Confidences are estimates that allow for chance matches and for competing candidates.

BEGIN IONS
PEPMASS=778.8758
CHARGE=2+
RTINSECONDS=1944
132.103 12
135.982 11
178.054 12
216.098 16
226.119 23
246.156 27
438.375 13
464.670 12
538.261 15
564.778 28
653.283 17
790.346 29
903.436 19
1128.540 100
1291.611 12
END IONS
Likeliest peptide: AATNAPQLHDYEAR (90%)
PTMs: none
Formula: C66H101N21O23
Intensity explained: 79%
Measured neutral mass: 1555.737 Da
Order not shown by the fragments: A1-A5, P6-Q7, Y11-E12, A13-R14
Ion assignments: 216.098 = int TN, 226.119 = b3-H2O, 246.156 = y2, 538.261 = y4, 564.778 = y9++, 653.283 = y5, 790.346 = y6, 903.436 = y7, 1128.540 = y9

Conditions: Protein digestion was performed with trypsin. Fragmentation by HCD; spectra measured on Q Exactive.